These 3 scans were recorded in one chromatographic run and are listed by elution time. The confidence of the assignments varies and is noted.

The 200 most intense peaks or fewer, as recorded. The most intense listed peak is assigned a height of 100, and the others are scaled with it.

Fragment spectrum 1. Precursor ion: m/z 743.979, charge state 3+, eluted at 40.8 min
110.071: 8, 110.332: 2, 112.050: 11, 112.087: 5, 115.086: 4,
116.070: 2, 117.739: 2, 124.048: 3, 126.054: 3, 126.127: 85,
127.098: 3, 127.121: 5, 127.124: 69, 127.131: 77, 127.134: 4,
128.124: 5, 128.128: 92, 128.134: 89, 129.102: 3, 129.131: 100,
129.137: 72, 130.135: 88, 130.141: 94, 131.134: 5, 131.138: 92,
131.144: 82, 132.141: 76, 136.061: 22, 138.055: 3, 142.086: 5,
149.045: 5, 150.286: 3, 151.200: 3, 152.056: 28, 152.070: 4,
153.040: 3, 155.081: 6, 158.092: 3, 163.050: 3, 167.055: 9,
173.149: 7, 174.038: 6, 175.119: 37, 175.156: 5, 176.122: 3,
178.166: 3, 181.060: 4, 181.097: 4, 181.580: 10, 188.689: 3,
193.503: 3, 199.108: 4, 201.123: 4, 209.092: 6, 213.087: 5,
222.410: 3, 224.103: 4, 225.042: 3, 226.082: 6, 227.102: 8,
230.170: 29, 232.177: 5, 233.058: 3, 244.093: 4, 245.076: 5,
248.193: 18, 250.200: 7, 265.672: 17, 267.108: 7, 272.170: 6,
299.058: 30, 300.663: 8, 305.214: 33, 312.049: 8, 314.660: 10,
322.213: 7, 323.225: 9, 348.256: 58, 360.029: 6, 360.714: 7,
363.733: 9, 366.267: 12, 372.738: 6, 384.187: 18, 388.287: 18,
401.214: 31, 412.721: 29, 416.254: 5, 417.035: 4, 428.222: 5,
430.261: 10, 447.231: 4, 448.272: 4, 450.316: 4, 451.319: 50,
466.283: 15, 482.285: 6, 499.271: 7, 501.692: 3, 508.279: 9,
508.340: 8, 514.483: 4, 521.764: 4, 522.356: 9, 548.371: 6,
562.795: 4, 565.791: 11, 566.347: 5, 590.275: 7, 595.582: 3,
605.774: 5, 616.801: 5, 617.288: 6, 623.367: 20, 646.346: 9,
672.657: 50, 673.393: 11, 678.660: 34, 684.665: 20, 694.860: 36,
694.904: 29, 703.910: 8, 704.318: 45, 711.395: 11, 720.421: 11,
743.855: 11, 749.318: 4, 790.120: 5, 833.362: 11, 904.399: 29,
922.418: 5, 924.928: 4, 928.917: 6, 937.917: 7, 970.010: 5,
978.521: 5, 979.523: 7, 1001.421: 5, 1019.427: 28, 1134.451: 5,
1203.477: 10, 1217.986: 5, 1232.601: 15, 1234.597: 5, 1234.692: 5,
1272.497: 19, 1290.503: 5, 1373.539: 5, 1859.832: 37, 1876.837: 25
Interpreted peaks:
| m/z | ion |
|---|---|
| 175.119 | y1+ |
| 401.214 | y3+ |
| 617.288 | y5+ |
| 704.318 | y6+ |
| 833.362 | y7+ |
| 904.399 | y8+ |
| 1019.427 | y9+ |
| 1134.451 | y10+ |
| 314.660 | b2++ |
| 158.092 | y1-NH3+ |
| 384.187 | y3-NH3+ |
| 1001.421 | y9-H2O+ |
| 1203.477 | y11-H3PO4+ |
| 1290.503 | y12-H3PO4+ |
| 265.672 | b2-H3PO4++ |
| 322.213 | b3-H3PO4++ |
| 372.738 | b4-H3PO4++ |
| 412.721 | b4-H2O++ |
| 416.254 | b5-H3PO4++ |
| 112.087 | immonium R-NH3 |
| 305.214 | intact tag |
| 126.127 | tag reporter |
| 127.121 | tag reporter |
| 127.124 | tag reporter |
| 127.131 | tag reporter |
| 127.134 | tag reporter |
| 128.124 | tag reporter |
| 128.128 | tag reporter |
| 128.134 | tag reporter |
| 129.131 | tag reporter |
| 129.137 | tag reporter |
| 130.135 | tag reporter |
| 130.141 | tag reporter |
| 131.134 | tag reporter |
| 131.138 | tag reporter |
| 131.144 | tag reporter |
| 132.141 | tag reporter |
| 176.122 | y1+ 13C |
Suggested sequence: [+304.2071]-RS[+79.9663]LTSS[+79.9663]DDAESSEPER, 85%; else [+304.2071]-RS[+79.9663]LT[+79.9663]SSDDAESSEPER, 5%
Formula: C76[13C]7H139N23[15N]2O42P2; Stretches of unproven order: R1-S2, L3-S6, S12-E13, P14-E15

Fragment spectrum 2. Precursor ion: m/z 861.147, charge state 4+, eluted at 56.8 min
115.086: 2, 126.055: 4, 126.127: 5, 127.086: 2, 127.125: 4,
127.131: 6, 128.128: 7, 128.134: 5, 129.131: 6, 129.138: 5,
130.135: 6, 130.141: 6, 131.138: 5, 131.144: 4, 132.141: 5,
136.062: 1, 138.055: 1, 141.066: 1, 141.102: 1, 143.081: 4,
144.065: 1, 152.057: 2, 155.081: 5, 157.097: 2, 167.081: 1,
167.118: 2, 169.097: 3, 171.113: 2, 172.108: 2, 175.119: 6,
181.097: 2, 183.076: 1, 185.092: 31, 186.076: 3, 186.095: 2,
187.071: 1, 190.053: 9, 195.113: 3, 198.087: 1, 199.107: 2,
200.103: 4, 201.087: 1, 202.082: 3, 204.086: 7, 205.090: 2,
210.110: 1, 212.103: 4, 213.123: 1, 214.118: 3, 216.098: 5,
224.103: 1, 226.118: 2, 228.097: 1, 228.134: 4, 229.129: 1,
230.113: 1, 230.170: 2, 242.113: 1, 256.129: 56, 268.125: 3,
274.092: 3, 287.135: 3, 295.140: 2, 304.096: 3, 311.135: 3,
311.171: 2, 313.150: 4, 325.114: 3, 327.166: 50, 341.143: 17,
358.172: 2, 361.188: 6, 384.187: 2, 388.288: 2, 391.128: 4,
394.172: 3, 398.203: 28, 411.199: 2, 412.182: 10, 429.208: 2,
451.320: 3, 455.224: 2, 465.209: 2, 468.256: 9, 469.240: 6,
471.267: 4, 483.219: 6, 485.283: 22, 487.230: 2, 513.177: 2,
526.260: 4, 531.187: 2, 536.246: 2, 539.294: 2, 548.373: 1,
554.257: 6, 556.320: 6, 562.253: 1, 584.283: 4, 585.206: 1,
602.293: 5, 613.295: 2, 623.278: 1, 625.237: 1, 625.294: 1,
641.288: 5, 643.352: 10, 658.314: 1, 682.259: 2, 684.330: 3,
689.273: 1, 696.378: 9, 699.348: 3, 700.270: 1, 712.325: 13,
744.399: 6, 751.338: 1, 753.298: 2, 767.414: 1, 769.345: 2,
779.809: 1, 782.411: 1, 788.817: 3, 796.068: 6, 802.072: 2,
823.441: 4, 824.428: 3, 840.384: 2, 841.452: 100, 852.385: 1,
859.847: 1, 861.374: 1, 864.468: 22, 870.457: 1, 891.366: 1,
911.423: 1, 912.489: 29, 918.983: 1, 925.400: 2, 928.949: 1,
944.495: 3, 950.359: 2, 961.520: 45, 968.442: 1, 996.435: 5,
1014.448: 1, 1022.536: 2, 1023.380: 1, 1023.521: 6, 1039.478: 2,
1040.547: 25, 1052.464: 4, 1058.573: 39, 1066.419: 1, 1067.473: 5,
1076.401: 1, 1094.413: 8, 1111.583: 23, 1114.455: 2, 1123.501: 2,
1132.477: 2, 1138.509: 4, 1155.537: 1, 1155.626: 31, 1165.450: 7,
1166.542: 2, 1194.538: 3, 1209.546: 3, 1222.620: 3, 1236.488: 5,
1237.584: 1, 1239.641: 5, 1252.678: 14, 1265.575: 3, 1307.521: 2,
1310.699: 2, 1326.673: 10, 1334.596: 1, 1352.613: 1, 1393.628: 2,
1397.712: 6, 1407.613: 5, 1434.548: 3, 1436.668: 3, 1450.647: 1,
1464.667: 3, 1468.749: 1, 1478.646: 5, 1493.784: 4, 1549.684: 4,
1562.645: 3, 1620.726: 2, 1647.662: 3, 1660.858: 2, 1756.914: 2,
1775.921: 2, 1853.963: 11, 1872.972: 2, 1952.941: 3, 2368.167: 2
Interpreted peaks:
| m/z | ion |
|---|---|
| 175.119 | y1+ |
| 485.283 | y5+ |
| 556.320 | y6+ |
| 643.352 | y7+ |
| 744.399 | y8+ |
| 841.452 | y9+ |
| 912.489 | y10+ |
| 1040.547 | y11+ |
| 1111.583 | y12+ |
| 1239.641 | y13+ |
| 1326.673 | y14+ |
| 1397.712 | y15+ |
| 1468.749 | y16+ |
| 185.092 | b2+ |
| 256.129 | b3+ |
| 327.166 | b4+ |
| 398.203 | b5+ |
| 469.240 | b6+ |
| 526.260 | b7+ |
| 613.295 | b8+ |
| 1562.645 | b16+ |
| 468.256 | y5-NH3+ |
| 539.294 | y6-NH3+ |
| 823.441 | y9-H2O+ |
| 824.428 | y9-NH3+ |
| 1022.536 | y11-H2O+ |
| 1023.521 | y11-NH3+ |
| 1222.620 | y13-NH3+ |
| 1478.646 | y31-NH3++ |
| 1549.684 | y33-NH3++ |
| 1620.726 | y35-NH3++ |
| 167.081 | b2-H2O+ |
| 1393.628 | b15-H3PO4+ |
| 1464.667 | b16-H3PO4+ |
| 157.097 | a2+ |
| 228.134 | a3+ |
| 115.086 | int AA-CO |
| 127.086 | int PG-CO |
| 141.102 | int AP-CO |
| 143.081 | int AA |
| 155.081 | int PG |
| 169.097 | int AP |
| 171.113 | int PT-CO |
| 172.108 | int QA-CO |
| 181.097 | int PT-H2O |
| 183.076 | int EA-H2O |
| 187.071 | int GE |
| 198.087 | int SQ-H2O |
| 199.107 | int PT |
| 200.103 | int QA |
| 201.087 | int EA |
| 202.082 | int GSG |
| 212.103 | int PGG |
| 214.118 | int AAA |
| 216.098 | int SQ |
| 226.118 | int APG |
| 230.113 | int AAS |
| 287.135 | int ASQ |
| 311.171 | int PGGV |
| 313.150 | int SAPG |
| 341.143 | int PGGE |
| 358.172 | int AASQ |
| 412.182 | int PGGEA |
| 483.219 | int PGGEAA |
| 641.288 | int PREEE |
| 712.325 | int PREEEA |
| 126.127 | tag reporter |
| 127.125 | tag reporter |
| 127.131 | tag reporter |
| 128.128 | tag reporter |
| 128.134 | tag reporter |
| 129.131 | tag reporter |
| 129.138 | tag reporter |
| 130.135 | tag reporter |
| 130.141 | tag reporter |
| 131.138 | tag reporter |
| 131.144 | tag reporter |
| 132.141 | tag reporter |
| 186.095 | b2+ 13C |
Suggested sequence: [+42.0106]-AAAAAAGSGT[+79.9663]PREEEAPGGEAAASQAQAPTSAPGGVR, 70%; else [+42.0106]-AAAAAAGS[+79.9663]GTPREEEAPGGEAAASQAQAPTSAPGGVR, 25%

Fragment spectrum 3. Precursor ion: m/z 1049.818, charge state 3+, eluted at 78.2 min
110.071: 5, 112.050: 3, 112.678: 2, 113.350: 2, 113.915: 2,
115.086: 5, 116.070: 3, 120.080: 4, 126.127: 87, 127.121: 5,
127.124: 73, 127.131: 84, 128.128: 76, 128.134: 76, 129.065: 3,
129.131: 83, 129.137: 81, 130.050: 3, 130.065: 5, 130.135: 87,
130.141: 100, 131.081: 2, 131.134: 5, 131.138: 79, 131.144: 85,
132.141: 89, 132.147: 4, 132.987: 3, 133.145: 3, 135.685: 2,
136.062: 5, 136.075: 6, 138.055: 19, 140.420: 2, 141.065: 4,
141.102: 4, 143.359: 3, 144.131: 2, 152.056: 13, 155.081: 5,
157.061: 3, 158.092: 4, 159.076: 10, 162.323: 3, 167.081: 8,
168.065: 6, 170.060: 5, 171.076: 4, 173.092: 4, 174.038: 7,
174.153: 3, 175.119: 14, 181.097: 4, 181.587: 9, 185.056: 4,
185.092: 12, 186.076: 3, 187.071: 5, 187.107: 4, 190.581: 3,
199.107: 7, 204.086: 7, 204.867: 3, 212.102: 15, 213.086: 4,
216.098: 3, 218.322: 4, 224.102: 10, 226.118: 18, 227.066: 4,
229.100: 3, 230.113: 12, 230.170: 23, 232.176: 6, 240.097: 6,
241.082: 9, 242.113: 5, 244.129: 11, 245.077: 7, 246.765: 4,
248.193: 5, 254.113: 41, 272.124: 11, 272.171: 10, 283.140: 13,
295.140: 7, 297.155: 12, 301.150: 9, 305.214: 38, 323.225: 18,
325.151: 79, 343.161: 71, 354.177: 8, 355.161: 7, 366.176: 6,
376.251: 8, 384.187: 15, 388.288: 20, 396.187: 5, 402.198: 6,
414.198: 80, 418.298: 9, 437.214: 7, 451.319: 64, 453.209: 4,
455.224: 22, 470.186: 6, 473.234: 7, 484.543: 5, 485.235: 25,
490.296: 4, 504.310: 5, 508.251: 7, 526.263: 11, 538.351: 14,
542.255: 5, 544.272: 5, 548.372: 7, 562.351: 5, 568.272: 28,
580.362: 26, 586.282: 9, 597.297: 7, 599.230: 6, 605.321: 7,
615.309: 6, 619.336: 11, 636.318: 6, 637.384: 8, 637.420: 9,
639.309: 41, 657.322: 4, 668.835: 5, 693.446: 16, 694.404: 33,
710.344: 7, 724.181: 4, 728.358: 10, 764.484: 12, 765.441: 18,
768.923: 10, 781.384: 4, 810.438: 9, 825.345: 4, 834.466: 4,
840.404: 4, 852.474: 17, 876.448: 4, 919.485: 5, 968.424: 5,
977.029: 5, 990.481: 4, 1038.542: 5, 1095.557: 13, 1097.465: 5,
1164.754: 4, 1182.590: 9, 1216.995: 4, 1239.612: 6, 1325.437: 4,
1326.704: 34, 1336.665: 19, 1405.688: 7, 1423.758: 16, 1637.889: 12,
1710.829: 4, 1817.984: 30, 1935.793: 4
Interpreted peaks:
| m/z | ion |
|---|---|
| 451.319 | y1+ |
| 580.362 | y2+ |
| 637.384 | y3+ |
| 694.404 | y4+ |
| 765.441 | y5+ |
| 852.474 | y6+ |
| 1038.542 | y8+ |
| 1095.557 | y9+ |
| 1182.590 | y10+ |
| 1239.612 | y11+ |
| 1336.665 | y12+ |
| 668.835 | y12++ |
| 185.092 | b2+ |
| 272.124 | b3+ |
| 343.161 | b4+ |
| 414.198 | b5+ |
| 485.235 | b6+ |
| 586.282 | b7+ |
| 657.322 | b8+ |
| 728.358 | b9+ |
| 562.351 | y2-H2O+ |
| 834.466 | y6-H2O+ |
| 1405.688 | y13-H2O+ |
| 167.081 | b2-H2O+ |
| 254.113 | b3-H2O+ |
| 325.151 | b4-H2O+ |
| 396.187 | b5-H2O+ |
| 568.272 | b7-H2O+ |
| 639.309 | b8-H2O+ |
| 710.344 | b9-H2O+ |
| 781.384 | b10-H2O+ |
| 244.129 | a3+ |
| 129.065 | int AG |
| 131.081 | int AS-CO |
| 141.065 | int AS-H2O |
| 155.081 | int PG |
| 159.076 | int AS |
| 173.092 | int AT |
| 187.071 | int GE |
| 212.102 | int ASA-H2O |
| 216.098 | int ASG |
| 224.102 | int GSP-H2O |
| 230.113 | int ASA |
| 242.113 | int GSP |
| 301.150 | int ASAA |
| 305.214 | intact tag |
| 126.127 | tag reporter |
| 127.121 | tag reporter |
| 127.124 | tag reporter |
| 127.131 | tag reporter |
| 128.128 | tag reporter |
| 128.134 | tag reporter |
| 129.131 | tag reporter |
| 129.137 | tag reporter |
| 130.135 | tag reporter |
| 130.141 | tag reporter |
| 131.134 | tag reporter |
| 131.138 | tag reporter |
| 131.144 | tag reporter |
| 132.141 | tag reporter |
| 132.147 | tag reporter |
| 133.145 | tag reporter |
Suggested sequence: [+42.0106]-AASAAATAAAS[+79.9663]AATAASAASGSPGSGEGSAGGEK[+304.2071], 40%; else [+42.0106]-AASAAATAAASAATAASAASGS[+79.9663]PGSGEGSAGGEK[+304.2071], 40%; else [+42.0106]-AASAAATAAASAATAAS[+79.9663]AASGSPGSGEGSAGGEK[+304.2071], 5%; else [+42.0106]-AASAAATAAASAATAASAAS[+79.9663]GSPGSGEGSAGGEK[+304.2071], 5%

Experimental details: The sample under study is from Mus musculus. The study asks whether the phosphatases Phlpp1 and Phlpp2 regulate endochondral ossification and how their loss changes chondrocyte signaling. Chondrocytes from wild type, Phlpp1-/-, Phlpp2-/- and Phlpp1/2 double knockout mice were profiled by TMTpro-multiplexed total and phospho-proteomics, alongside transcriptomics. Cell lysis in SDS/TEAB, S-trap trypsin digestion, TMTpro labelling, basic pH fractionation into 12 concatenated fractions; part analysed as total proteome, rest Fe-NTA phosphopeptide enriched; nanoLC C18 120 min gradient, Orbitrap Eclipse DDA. The sample: material: chondrocytes; extract: phosphopeptide enriched (Fe-NTA); fraction: 08. Digested with trypsin.